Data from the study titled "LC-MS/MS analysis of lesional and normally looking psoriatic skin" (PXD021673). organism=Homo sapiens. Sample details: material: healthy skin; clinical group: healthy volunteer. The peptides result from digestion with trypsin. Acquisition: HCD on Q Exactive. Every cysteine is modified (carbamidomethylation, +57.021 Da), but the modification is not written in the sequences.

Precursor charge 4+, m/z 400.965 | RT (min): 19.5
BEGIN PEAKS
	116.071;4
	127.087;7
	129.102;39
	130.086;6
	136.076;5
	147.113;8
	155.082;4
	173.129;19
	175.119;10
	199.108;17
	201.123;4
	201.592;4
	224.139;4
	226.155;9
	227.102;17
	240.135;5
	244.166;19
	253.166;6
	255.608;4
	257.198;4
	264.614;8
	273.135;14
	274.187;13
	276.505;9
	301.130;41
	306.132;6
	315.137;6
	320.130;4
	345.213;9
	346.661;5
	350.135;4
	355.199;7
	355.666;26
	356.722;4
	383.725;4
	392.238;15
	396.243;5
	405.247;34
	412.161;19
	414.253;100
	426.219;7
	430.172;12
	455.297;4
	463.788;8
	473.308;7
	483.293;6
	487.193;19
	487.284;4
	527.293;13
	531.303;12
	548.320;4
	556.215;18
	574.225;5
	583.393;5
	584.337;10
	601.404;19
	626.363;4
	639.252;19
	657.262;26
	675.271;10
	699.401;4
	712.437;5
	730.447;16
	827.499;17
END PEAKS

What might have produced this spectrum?
HYEGSTVPEKKTPK (firm)

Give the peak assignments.
y(7)++ 414.253
b(2) 301.130
y(1)-H2O 129.102
y(7)-H2O++ 405.247
b(6)-H2O 657.262
y(2) 244.166
TV-CO internal 173.129
b(4) 487.193
y(5) 601.404
b(3)-H2O 412.161
b(5)-H2O 556.215
TP internal 199.108
PE internal 227.102
y(7) 827.499
y(6) 730.447
a(2) 273.135
b(3) 430.172
b(6) 675.271
PEKKT internal 584.337
y(7)+++ 276.505
y(2)-H2O 226.155
y(3) 345.213
y(1) 147.113
y(8)++ 463.788
PEK internal 355.199
y(4) 473.308
PEKK internal 483.293
y(1)-NH3 130.086
y(5)-H2O 583.393
b(5) 574.225
y(6)-H2O 712.437
imm(Y) 136.076
KK internal 257.198
EKKT internal 487.284
y(4)-H2O 455.297
YEG internal 350.135
TV internal 201.123
y(6)-H2O++ 356.722

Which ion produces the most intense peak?
The identity of the m/z 414.253 peak is y(7)++: the last 7 residues (PEKKTPK), charge 2+.